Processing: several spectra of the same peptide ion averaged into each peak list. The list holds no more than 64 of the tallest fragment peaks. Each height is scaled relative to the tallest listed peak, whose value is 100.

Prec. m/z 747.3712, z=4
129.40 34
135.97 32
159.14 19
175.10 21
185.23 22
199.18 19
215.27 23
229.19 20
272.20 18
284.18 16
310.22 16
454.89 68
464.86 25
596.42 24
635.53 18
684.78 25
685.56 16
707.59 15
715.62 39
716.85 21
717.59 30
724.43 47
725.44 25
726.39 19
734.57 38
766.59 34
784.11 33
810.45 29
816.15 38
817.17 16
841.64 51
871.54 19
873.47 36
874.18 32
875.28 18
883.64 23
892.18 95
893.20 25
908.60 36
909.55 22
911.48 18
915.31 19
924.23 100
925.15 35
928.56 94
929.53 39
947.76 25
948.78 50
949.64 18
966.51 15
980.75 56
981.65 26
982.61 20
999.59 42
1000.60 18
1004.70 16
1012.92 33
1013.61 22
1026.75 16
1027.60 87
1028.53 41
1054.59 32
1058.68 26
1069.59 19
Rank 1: RYFEQFGVITDVVVM[+15.9949]YDHNTQRPR (0.99)
Modified residues: oxidation on M15 | Calculated mass: 2985.4556 Da | Stretches of unproven order: R1-E4, V13-D17, H18-R22
Fragment annotation: 175.10 = y1; 272.20 = y2; 908.60 = y7; 454.89 = y7²⁺; 766.59 = y12²⁺; 816.15 = y13²⁺; 873.47 = y14²⁺; 924.23 = y15²⁺; 980.75 = y16²⁺; 1058.68 = y18²⁺; 596.42 = b4; 724.43 = b5; 871.54 = b6; 928.56 = b7; 464.86 = b7²⁺; 1027.60 = b8; 911.48 = b7-NH3; 135.97 = imm. Y; 725.44 = b5 13C; 909.55 = y7 13C; 929.53 = b7 13C; 1028.53 = b8 13C

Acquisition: Organism of origin: Zea mays. Fragmentation by HCD. The fragment scans are low resolution (about ±0.5 m/z).